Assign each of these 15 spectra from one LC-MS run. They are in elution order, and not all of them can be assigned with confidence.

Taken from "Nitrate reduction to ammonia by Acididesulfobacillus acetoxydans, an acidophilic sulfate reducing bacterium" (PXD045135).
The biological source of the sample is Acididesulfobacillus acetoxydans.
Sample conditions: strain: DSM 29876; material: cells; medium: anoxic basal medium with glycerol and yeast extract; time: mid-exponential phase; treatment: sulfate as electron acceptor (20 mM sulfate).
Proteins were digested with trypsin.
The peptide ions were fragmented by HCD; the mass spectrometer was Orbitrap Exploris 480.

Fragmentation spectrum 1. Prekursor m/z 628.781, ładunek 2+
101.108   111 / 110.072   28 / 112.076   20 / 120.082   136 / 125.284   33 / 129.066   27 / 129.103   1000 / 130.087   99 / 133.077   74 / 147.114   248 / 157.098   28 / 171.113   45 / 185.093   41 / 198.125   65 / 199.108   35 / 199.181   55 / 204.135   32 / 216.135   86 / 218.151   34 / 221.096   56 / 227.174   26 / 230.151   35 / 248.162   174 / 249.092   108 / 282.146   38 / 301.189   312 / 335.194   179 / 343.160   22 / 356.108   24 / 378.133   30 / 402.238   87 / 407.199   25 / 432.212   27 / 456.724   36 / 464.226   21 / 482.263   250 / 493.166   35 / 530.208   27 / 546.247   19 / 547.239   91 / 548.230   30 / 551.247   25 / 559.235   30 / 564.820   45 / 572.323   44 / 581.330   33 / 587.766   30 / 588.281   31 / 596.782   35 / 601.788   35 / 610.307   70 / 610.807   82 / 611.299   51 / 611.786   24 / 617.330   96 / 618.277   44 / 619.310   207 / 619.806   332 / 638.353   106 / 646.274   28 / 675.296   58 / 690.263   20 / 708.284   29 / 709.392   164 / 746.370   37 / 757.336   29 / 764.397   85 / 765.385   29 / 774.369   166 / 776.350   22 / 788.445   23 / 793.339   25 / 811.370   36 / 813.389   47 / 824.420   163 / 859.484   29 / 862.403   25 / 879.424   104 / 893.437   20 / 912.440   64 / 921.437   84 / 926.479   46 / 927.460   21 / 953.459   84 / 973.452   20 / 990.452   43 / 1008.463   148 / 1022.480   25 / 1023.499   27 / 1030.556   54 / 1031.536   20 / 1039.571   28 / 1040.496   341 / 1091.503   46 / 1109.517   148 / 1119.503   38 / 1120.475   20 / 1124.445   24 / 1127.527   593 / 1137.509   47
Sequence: M[+15.9949]TEDFSQTPGK
Reliability: 0.99
Intensity explained: 37%
Organism: Acididesulfobacillus acetoxydans
Identified fragments: 129.10 -> y1-18, 301.19 -> y3, 147.11 -> y1, 1109.52 -> y10, 1008.46 -> y9, 120.08 -> immonium F, 101.11 -> immonium K, 249.09 -> b2, 879.42 -> y8, 130.09 -> y1-17, 617.33 -> y6, 402.24 -> y4, 764.40 -> y7, 221.10 -> a2, 1091.50 -> y10-18, 990.45 -> y9-18, 185.09 -> b2-64, 596.78 -> prec-64^2, 493.17 -> b4, 204.14 -> y2, 378.13 -> b3, 862.40 -> y8-17
Further peaks fit a co-eluting peptide: KSSEDAGVFSTK, 2+, precursor 628.31. Ions: 216.14 -> b2, 248.16 -> y2, 335.19 -> y3, 432.21 -> b4, 482.26 -> y4, 547.24 -> b5, 581.33 -> y5, 618.28 -> b6, 638.35 -> y6, 675.30 -> b7, 709.39 -> y7, 774.37 -> b8, 824.42 -> y8, 921.44 -> b9, 953.46 -> y9, 1040.50 -> y10, 1127.53 -> y11

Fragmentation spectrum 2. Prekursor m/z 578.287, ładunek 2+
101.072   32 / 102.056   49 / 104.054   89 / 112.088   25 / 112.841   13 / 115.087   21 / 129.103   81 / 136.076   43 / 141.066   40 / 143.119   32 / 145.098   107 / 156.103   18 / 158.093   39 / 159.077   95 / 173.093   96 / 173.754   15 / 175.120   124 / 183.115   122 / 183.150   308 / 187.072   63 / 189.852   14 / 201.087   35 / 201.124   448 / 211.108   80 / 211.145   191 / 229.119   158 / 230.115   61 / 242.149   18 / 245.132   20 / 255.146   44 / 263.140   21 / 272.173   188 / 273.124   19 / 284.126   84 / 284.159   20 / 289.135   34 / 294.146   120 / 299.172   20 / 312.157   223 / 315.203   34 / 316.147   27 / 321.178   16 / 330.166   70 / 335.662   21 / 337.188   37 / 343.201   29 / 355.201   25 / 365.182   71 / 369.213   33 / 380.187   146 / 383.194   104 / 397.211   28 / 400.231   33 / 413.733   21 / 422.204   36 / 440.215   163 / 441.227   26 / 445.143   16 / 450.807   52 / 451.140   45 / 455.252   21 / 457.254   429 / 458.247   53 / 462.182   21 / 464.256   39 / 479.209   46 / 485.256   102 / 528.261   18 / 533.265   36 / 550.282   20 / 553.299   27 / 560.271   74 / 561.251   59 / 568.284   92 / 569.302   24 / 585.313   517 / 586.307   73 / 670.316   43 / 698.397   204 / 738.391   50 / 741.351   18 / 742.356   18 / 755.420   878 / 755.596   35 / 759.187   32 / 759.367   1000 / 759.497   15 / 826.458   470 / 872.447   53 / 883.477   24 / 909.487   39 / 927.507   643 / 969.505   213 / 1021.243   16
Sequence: GEPLPERSAEA
Reliability: 0.90
Intensity explained: 21%
Organism: Acididesulfobacillus acetoxydans
Identified fragments: 759.37 -> y7, 969.51 -> y9, 380.19 -> y7^2, 485.26 -> y9^2, 159.08 -> a2, 284.13 -> b3, 187.07 -> b2, 872.45 -> y8, 102.06 -> immonium E, 533.27 -> y5, 201.09 -> y2-18, 369.21 -> a4, 397.21 -> b4, 112.09 -> immonium R-17, 741.35 -> y7-18
Further peaks fit a co-eluting peptide: EVTAGLQGQPR, 2+, precursor 578.31. Ions: 175.12 -> y1, 229.12 -> b2, 272.17 -> y2, 330.17 -> b3, 400.23 -> y3, 457.25 -> y4, 585.31 -> y5, 698.40 -> y6, 755.42 -> y7, 826.46 -> y8, 927.51 -> y9

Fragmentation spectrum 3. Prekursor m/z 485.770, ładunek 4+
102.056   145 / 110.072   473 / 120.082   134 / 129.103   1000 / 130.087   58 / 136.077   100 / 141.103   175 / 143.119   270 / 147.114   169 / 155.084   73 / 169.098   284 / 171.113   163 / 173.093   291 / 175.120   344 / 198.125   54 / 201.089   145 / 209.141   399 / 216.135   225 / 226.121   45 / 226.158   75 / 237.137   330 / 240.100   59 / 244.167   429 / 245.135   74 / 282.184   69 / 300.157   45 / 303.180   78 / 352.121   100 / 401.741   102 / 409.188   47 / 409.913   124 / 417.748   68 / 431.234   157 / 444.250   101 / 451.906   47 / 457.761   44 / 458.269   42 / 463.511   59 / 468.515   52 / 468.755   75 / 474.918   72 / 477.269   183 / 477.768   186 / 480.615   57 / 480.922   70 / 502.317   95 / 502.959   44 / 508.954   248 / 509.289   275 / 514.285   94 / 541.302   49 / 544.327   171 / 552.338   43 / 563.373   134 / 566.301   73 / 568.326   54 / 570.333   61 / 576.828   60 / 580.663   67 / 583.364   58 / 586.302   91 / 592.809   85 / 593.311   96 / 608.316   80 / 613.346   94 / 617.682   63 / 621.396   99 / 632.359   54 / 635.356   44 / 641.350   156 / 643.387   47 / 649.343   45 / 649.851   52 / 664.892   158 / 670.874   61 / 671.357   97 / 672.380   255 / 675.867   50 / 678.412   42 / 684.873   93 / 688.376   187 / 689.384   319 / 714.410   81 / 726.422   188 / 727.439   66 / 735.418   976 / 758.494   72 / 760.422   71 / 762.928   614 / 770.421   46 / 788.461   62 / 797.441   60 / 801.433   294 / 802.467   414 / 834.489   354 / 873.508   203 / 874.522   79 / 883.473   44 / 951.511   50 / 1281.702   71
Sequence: AESKPAEVRESIAKAEPK
Reliability: 0.99
Intensity explained: 31%
Organism: Acididesulfobacillus acetoxydans
Identified fragments: 129.10 -> y1-18, 762.93 -> y14^2, 244.17 -> y2, 173.09 -> a2, 509.29 -> y14^3 13C, 508.95 -> y14^3, 477.77 -> y9-18^2, 147.11 -> y1, 201.09 -> b2, 102.06 -> immonium E, 409.91 -> y11^3, 444.25 -> y4, 593.31 -> b11^2 13C, 684.87 -> b13^2, 592.81 -> b11^2, 714.41 -> y13^2, 226.16 -> y2-18, 566.30 -> b16^3, 580.66 -> y16^3, 130.09 -> y1-17, 951.51 -> b9-17, 675.87 -> b13-18^2, 643.39 -> y6, 649.34 -> b12^2
Further peaks fit a co-eluting peptide: HVGDIFKR, 2+, precursor 486.28. Ions: 175.12 -> y1, 237.14 -> b2, 409.19 -> b4, 563.37 -> y4, 735.42 -> y6, 797.44 -> b7, 834.49 -> y7

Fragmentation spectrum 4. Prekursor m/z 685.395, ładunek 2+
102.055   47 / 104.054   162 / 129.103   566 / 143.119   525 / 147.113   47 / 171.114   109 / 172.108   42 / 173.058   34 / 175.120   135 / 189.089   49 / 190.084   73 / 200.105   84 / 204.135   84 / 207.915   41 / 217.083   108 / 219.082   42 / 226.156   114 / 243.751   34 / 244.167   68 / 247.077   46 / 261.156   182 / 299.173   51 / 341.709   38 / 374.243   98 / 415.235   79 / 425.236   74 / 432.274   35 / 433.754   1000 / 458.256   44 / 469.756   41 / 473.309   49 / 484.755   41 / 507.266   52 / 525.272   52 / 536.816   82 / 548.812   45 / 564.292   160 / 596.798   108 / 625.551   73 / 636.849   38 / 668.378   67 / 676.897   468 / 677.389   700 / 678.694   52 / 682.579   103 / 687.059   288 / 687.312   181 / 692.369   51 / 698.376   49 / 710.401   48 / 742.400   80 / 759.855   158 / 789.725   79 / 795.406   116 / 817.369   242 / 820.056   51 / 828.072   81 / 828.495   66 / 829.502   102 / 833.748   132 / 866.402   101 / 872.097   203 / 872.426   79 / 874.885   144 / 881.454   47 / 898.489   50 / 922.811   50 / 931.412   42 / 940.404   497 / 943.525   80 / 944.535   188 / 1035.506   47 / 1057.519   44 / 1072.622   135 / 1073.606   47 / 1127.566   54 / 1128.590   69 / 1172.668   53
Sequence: QAVKDGAQVVLGGK
Reliability: 0.90
Intensity explained: 14%
Organism: Acididesulfobacillus acetoxydans
Identified fragments: 129.10 -> y1-18, 261.16 -> y3, 374.24 -> y4, 204.14 -> y2, 200.11 -> b2, 943.53 -> y10, 828.50 -> y9, 525.27 -> b5-17, 299.17 -> b3, 473.31 -> y5, 147.11 -> y1, 172.11 -> a2

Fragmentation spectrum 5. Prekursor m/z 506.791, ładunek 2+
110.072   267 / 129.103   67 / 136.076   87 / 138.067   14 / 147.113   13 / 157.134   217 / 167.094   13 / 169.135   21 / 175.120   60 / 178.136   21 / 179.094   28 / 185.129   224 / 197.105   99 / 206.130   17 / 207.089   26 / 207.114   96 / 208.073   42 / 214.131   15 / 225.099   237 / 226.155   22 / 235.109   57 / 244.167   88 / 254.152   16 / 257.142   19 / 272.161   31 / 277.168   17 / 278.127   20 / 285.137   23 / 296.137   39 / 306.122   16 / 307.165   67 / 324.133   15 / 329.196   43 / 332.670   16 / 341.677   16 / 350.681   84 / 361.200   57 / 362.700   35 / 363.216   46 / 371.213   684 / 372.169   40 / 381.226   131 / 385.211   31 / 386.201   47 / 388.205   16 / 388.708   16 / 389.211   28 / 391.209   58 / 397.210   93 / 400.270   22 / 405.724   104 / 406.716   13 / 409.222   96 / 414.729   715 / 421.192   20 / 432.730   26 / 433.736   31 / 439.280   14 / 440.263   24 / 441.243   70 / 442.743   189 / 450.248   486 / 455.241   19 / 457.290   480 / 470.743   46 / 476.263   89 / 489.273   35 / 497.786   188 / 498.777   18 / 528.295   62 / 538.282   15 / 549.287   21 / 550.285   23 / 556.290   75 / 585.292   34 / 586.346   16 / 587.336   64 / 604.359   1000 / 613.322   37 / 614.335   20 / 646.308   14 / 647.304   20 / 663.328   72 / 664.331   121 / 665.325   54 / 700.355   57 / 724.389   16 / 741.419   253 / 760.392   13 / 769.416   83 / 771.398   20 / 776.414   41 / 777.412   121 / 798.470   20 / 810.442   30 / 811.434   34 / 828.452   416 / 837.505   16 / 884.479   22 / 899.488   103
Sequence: IEGLENIPK
Reliability: 0.70
Identified fragments: 450.25 -> y8^2, 741.42 -> a7, 497.79 -> prec-18^2, 899.49 -> y8, 244.17 -> y2, 769.42 -> b7, 441.24 -> y8-18^2, 129.10 -> y1-18, 272.16 -> a3, 226.16 -> y2-18, 147.11 -> y1

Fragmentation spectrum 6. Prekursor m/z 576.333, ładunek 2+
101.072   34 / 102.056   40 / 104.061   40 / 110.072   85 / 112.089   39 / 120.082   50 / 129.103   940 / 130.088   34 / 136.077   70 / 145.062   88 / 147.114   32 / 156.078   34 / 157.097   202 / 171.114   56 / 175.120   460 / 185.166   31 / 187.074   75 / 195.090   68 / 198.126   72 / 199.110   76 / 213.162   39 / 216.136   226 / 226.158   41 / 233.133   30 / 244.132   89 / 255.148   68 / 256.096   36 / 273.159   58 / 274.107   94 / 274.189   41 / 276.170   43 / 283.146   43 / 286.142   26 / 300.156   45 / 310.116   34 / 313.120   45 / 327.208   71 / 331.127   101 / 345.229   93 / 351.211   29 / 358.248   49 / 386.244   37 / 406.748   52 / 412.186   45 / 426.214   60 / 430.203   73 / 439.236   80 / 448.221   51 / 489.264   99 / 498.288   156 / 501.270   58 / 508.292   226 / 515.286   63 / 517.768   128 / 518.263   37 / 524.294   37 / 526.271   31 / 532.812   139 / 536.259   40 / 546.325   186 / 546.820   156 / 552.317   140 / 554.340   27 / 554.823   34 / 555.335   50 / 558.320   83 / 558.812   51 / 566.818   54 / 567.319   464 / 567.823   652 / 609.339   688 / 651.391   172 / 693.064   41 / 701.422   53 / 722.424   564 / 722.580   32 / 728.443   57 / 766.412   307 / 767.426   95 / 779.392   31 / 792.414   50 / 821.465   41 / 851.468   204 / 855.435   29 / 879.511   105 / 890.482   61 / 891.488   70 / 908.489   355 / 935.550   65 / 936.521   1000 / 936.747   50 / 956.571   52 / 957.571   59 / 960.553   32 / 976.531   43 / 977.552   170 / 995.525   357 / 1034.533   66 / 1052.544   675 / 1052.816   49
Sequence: SKGLDVIYTR
Reliability: 0.90
Intensity explained: 37%
Organism: Acididesulfobacillus acetoxydans
Identified fragments: 936.52 -> y8, 567.82 -> prec-17^2, 567.32 -> prec-18^2, 175.12 -> y1, 766.41 -> y6, 216.14 -> b2, 651.39 -> y5, 977.55 -> b9, 552.32 -> y4, 532.81 -> y9^2, 879.51 -> y7, 489.26 -> b9^2, 439.24 -> y3, 199.11 -> b2-17, 198.13 -> b2-18, 136.08 -> immonium Y, 255.15 -> b3-18, 273.16 -> b3, 501.27 -> b5, 358.25 -> a4, 276.17 -> y2, 112.09 -> immonium R-17, 386.24 -> b4, 524.29 -> y9-17^2, 286.14 -> internal-GLD
Further peaks fit a co-eluting peptide: VGSGEITYAVR, 2+, precursor 576.31. Ions: 157.10 -> b2, 244.13 -> b3, 274.19 -> y2, 345.23 -> y3, 508.29 -> y4, 609.34 -> y5, 722.42 -> y6, 851.47 -> y7, 908.49 -> y8, 995.53 -> y9, 1052.54 -> y10

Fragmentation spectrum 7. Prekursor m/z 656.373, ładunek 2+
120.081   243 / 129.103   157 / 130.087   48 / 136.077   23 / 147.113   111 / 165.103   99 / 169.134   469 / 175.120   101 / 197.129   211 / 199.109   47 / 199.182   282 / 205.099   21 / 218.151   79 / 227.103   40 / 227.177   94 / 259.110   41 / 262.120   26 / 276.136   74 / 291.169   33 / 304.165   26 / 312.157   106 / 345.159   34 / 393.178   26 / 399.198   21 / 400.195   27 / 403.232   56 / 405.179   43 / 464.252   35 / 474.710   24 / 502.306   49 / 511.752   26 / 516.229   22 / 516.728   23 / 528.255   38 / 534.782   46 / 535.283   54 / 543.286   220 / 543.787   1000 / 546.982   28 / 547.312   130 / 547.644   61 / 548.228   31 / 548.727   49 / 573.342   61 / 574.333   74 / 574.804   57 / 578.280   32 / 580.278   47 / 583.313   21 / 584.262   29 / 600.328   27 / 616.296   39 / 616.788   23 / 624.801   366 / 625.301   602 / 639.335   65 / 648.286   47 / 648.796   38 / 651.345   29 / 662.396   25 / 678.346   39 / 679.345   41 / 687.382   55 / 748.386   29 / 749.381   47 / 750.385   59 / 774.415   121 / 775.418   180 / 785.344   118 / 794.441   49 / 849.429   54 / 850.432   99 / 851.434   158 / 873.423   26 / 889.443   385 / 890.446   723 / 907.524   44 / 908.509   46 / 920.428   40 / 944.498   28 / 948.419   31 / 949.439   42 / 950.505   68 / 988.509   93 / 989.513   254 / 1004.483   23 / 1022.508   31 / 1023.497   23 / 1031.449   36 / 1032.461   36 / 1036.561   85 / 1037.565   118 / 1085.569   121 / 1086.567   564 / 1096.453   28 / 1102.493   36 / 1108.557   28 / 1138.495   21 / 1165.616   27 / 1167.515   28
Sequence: LLPVDSNAVVER
Reliability: 0.99
Intensity explained: 17%
Organism: Acididesulfobacillus acetoxydans
Identified fragments: 889.44 -> y8, 199.18 -> a2, 543.29 -> y10^2, 1085.57 -> y10, 774.42 -> y7, 175.12 -> y1, 227.18 -> b2, 988.51 -> y9, 573.34 -> y5, 403.23 -> y3, 687.38 -> y6, 502.31 -> y4, 304.17 -> y2
Further peaks fit a co-eluting peptide: FGGTVTAVSMGGAR, 2+, precursor 655.83. Ions: 205.10 -> b2, 262.12 -> b3, 578.28 -> y6, 748.39 -> y8, 849.43 -> y9

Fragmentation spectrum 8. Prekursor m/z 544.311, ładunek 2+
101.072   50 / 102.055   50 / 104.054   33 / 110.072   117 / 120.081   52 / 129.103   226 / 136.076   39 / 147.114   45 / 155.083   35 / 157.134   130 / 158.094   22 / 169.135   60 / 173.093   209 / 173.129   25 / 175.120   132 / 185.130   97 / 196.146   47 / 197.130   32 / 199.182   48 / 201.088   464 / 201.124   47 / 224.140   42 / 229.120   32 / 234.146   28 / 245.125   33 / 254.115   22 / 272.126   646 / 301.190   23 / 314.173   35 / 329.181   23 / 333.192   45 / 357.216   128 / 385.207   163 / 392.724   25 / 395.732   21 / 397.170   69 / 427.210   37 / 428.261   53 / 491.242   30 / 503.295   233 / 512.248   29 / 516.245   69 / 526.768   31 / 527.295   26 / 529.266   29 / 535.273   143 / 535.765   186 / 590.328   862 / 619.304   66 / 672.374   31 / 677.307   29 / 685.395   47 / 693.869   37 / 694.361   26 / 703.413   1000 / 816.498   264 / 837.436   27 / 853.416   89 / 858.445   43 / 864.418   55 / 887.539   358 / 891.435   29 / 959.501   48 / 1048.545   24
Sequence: AEAIISGLASR
Reliability: 0.99
Intensity explained: 70%
Organism: Acididesulfobacillus acetoxydans
Identified fragments: 703.41 -> y7, 590.33 -> y6, 272.13 -> b3, 201.09 -> b2, 887.54 -> y9, 816.50 -> y8, 503.30 -> y5, 173.09 -> a2, 385.21 -> b4, 175.12 -> y1, 157.13 -> internal-AI-28, 357.22 -> a4, 185.13 -> internal-AI, 428.26 -> y4-18, 102.06 -> immonium E, 201.12 -> internal-IS, 333.19 -> y3, 314.17 -> internal-EAI, 245.13 -> y2-17, 173.13 -> internal-IS-28, 329.18 -> internal-SGLA, 254.12 -> b3-18, 158.09 -> y1-17

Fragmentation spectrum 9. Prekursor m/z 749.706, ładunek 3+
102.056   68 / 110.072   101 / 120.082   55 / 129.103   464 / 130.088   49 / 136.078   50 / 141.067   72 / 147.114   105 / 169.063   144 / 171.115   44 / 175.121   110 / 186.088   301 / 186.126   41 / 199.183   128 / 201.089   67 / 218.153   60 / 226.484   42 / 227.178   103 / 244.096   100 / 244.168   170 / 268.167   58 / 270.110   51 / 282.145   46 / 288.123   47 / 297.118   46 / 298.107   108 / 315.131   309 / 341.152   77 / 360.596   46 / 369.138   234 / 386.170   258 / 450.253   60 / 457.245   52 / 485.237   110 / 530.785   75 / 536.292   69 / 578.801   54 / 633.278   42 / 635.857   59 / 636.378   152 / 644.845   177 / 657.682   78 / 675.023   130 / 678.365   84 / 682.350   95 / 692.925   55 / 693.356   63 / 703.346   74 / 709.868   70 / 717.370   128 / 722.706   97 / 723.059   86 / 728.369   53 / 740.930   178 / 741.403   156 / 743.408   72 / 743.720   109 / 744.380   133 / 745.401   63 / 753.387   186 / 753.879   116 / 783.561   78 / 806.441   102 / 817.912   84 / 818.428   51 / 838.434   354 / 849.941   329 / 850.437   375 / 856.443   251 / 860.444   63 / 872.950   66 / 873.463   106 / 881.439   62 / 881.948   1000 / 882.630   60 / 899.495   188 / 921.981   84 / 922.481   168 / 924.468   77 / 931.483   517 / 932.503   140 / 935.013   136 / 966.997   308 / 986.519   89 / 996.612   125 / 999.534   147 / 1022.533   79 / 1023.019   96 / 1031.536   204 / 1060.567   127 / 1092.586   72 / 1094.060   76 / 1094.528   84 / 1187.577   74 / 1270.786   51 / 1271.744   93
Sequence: ANEAVSGLSSRDPLGDIDRM[+15.9949]K
Reliability: 0.90
Intensity explained: 50%
Organism: Acididesulfobacillus acetoxydans
Identified fragments: 881.95 -> y16^2, 931.48 -> y17^2, 129.10 -> y1-18, 838.43 -> y15^2, 315.13 -> b3, 967.00 -> y18^2, 186.09 -> b2, 386.17 -> b4, 369.14 -> b4-17, 1031.54 -> y19^2, 899.50 -> y8-64, 753.39 -> y13^2, 922.48 -> y17-18^2, 169.06 -> b2-17, 744.38 -> y13-18^2, 1060.57 -> y9, 485.24 -> b5, 743.72 -> prec-18^3, 298.11 -> b3-17, 147.11 -> y1, 1023.02 -> y19-17^2, 678.37 -> y5, 1022.53 -> y19-18^2, 530.79 -> y9^2, 1187.58 -> b12, 709.87 -> y12^2, 102.06 -> immonium E, 872.95 -> y16-18^2, 450.25 -> y3, 268.17 -> internal-PLG, 457.25 -> a5, 130.09 -> y1-17, 297.12 -> b3-18

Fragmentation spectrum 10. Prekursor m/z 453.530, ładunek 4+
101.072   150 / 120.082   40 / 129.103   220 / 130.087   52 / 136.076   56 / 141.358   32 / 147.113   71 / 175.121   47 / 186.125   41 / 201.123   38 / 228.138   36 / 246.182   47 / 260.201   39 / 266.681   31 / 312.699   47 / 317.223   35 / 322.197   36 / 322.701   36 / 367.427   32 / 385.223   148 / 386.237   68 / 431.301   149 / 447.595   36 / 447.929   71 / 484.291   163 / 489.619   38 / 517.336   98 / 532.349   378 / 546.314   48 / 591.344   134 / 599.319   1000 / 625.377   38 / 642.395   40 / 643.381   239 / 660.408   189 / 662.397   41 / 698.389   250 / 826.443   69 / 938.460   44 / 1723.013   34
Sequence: VLRIDRENGKISLGLK
Reliability: 0.90
Intensity explained: 15%
Organism: Acididesulfobacillus acetoxydans
Identified fragments: 129.10 -> y1-18, 591.34 -> b10^2, 517.34 -> y5, 147.11 -> y1, 130.09 -> y1-17, 260.20 -> y2, 317.22 -> y3
Further peaks fit a co-eluting peptide: RIDVDVQTGKVK, 3+, precursor 453.27. Ions: 246.18 -> y2, 385.22 -> b3, 431.30 -> y4, 484.29 -> b4, 532.35 -> y5, 599.32 -> b5, 660.41 -> y6, 698.39 -> b6, 826.44 -> b7

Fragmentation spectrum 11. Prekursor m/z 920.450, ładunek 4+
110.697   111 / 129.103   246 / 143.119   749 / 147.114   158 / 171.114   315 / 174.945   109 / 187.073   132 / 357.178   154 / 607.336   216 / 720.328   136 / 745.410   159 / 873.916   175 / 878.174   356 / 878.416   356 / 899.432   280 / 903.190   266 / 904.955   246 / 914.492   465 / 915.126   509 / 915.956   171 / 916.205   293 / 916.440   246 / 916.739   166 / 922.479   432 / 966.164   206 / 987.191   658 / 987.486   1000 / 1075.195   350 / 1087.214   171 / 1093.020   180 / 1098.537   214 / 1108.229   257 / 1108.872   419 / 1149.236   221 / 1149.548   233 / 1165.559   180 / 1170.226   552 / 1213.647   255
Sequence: AVGETFDPKLHEAVM[+15.9949]QIDSEDHPGNTVVEELQK
Reliability: 0.60
Identified fragments: 143.12 -> a2, 1170.23 -> y31^3, 171.11 -> b2, 916.21 -> prec-17^4, 1108.23 -> y29^3, 1213.65 -> y11, 129.10 -> y1-18, 607.34 -> y11^2, 1098.54 -> b20-18^2, 1093.02 -> y19^2, 915.96 -> prec-18^4, 745.41 -> y6, 147.11 -> y1, 357.18 -> b4, 720.33 -> b7

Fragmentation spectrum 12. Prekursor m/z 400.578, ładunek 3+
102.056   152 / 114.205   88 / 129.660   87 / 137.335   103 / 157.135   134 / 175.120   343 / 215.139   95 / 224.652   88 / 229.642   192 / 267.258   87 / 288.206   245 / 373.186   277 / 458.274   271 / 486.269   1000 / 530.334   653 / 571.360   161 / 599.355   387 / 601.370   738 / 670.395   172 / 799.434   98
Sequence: SREILAELLR
Reliability: 0.99
Intensity explained: 84%
Organism: Acididesulfobacillus acetoxydans
Identified fragments: 486.27 -> b4, 601.37 -> y5, 530.33 -> y4, 599.36 -> b5, 175.12 -> y1, 373.19 -> b3, 458.27 -> a4, 288.21 -> y2, 670.40 -> b6, 571.36 -> a5, 102.06 -> immonium E, 799.43 -> b7

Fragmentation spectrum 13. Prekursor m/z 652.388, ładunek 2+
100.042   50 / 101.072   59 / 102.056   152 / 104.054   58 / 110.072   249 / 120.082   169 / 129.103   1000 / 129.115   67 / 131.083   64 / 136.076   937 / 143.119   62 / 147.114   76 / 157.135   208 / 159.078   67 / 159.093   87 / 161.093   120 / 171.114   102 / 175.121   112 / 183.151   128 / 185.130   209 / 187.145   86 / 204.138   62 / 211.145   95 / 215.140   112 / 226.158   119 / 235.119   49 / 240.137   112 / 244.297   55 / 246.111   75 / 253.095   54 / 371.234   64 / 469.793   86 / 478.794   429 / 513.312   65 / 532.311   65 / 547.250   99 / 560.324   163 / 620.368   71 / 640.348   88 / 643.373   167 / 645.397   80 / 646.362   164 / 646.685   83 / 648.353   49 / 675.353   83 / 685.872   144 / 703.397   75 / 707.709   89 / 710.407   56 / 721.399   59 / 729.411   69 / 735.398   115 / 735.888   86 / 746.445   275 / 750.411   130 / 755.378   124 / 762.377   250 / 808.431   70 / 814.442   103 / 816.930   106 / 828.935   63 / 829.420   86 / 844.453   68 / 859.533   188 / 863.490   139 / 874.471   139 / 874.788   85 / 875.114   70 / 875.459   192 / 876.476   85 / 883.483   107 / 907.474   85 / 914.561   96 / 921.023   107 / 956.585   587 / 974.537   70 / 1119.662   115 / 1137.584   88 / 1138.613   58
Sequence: ALYPLTINLASK
Reliability: 0.99
Intensity explained: 42%
Organism: Acididesulfobacillus acetoxydans
Identified fragments: 129.10 -> y1-18, 136.08 -> immonium Y, 956.59 -> y9, 478.79 -> y9^2, 746.45 -> y7, 185.13 -> b2, 157.14 -> a2, 859.53 -> y8, 560.32 -> y10^2, 1119.66 -> y10, 469.79 -> y9-18^2, 645.40 -> y6, 147.11 -> y1, 729.41 -> y7-17, 532.31 -> y5

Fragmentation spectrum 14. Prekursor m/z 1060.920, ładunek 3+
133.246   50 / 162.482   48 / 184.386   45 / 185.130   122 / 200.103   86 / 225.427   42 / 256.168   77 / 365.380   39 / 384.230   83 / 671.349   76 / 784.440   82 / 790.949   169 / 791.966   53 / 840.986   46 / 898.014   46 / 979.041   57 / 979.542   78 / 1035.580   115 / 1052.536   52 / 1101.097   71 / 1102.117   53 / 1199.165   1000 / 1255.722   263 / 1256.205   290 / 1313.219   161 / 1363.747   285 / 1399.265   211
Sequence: ALAQATDLPVMLYNVPGRTSANLLPATVQR
Reliability: 0.90
Intensity explained: 77%
Organism: Acididesulfobacillus acetoxydans
Identified fragments: 1199.17 -> y22^2, 1363.75 -> y25^2, 1255.72 -> y23^2, 1399.27 -> y26^2, 790.95 -> y15^2, 1313.22 -> y24^2, 185.13 -> b2, 1035.58 -> y19^2, 200.10 -> internal-AQ, 384.23 -> b4, 979.54 -> y18^2 13C, 256.17 -> b3, 671.35 -> b7, 1101.10 -> y20^2, 979.04 -> y18^2

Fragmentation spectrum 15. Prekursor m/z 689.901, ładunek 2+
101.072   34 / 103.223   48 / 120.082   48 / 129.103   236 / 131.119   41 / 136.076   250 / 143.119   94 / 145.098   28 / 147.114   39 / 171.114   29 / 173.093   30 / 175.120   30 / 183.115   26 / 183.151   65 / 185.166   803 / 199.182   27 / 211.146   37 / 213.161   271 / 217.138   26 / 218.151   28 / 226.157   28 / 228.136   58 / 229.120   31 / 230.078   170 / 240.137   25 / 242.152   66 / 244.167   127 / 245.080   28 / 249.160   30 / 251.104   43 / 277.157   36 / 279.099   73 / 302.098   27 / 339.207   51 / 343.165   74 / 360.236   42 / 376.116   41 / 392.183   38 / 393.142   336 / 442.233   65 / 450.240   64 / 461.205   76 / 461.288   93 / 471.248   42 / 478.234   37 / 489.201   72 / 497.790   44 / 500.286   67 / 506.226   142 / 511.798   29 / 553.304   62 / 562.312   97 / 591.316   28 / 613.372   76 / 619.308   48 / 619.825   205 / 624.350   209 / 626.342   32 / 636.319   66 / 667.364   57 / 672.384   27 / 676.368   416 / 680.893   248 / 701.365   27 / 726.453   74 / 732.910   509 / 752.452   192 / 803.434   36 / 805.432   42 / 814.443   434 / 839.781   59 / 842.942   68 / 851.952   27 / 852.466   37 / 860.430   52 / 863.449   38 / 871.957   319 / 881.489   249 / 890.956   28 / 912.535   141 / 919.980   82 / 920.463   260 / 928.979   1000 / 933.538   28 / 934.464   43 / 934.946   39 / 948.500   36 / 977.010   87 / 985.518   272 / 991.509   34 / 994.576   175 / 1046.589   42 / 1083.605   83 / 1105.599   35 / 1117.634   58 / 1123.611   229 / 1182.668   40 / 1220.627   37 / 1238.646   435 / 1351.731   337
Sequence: QPLQWLLANAPK
Reliability: 0.80
Alternative assignments: QLPQWLLANAPK (0.10)
Identified fragments, taking the likeliest candidate: 680.89 -> prec-18^2, 129.10 -> y1-18, 912.54 -> y8, 244.17 -> y2, 613.37 -> y6, 726.45 -> y7, 500.29 -> y5, 636.32 -> b5-17, 450.24 -> b4-17, 1117.63 -> b10-18, 339.21 -> b3, 1046.59 -> b9-18, 147.11 -> y1, 101.07 -> a1, 226.16 -> y2-18
Further peaks fit a co-eluting peptide: VLNDYLLDELEKYTKRG, 3+, precursor 690.37. Ions: 213.16 -> b2, 360.24 -> y3, 442.23 -> b4, 461.29 -> y4, 624.35 -> y5, 881.49 -> y7, 994.58 -> y8, 1123.61 -> y9, 1238.65 -> y10, 1351.73 -> y11